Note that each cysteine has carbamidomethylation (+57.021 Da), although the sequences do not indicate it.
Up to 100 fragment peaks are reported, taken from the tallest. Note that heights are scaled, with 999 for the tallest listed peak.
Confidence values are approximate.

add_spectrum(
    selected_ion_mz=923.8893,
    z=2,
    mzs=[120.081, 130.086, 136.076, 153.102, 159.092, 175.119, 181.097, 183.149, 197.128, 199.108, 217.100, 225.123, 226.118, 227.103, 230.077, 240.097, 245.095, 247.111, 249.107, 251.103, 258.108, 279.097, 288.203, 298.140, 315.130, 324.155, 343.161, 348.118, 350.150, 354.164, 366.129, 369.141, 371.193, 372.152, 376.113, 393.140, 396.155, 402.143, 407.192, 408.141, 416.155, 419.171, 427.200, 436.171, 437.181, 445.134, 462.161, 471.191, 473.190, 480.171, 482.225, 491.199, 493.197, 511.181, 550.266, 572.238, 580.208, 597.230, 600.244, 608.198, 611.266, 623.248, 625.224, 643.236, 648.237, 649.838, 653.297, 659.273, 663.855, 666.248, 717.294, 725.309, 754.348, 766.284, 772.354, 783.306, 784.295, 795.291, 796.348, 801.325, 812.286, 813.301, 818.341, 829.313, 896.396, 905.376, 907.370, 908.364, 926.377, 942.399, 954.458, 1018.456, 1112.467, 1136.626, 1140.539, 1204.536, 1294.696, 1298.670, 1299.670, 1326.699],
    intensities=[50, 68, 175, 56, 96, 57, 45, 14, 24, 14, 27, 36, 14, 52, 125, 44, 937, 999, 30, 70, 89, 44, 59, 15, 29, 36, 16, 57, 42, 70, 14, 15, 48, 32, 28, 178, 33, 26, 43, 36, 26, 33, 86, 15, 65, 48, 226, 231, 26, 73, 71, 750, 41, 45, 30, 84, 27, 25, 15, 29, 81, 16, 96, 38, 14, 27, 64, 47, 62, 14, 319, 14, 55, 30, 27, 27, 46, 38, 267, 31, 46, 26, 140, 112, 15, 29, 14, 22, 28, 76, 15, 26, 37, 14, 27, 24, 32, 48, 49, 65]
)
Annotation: y2 +PM 247.111 | y4 +PM(ox) 491.199 | y6 +PE 717.294 | y7 +T 818.341 | y8 +S 905.376 | y9 +L 1018.456 | y10 +W 1204.536 | b2 +ND 230.077 | b3 +Y 393.140 | b4 +S 480.171 | b5 +Y 643.236 | b6 +W 829.313 | b7 +L 942.399 | y4-CH4SO 427.200 | y4-H2O 473.190 | y6-CH4SO 653.297 | y7-CH4SO 754.348 | y9-CH4SO 954.458 | y10-CH4SO 1140.539 | b3-NH3 376.113 | b4-H2O 462.161 | b5-H2O 625.224 | b6-NH3 812.286 | b9-H2O 1112.467 | int(TP-H2O) 181.097 | int(TP) 199.108 | int(PM(ox)-CO) 217.100 | int(PE) 227.103 | int(PM(ox)) 245.095 | int(YS) 251.103 | int(DY) 279.097 | int(PEP) 324.155 | int(DYS-H2O) 348.118 | int(YW) 350.150 | int(DYS) 366.129 | int(SYW-H2O) 419.171 | int(SYW) 437.181 | int(PEPM(ox)) 471.191 | int(SYWL) 550.266 | int(YSYW) 600.244 | immonium Y 136.076 | immonium W 159.092
Top candidate: NDYSYWLSTPEPM(ox)PM
Est. probability: 0.70
Competing matches: NDYSYWLSTPEP(ox)MPM, 0.30
The fragments leave the site open.
Precursor neutral mass: 1845.764 Da

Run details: Organism(s): Homo sapiens. The peptides come from proteins digested with trypsin. MS/MS acquired on Orbitrap Fusion Lumos.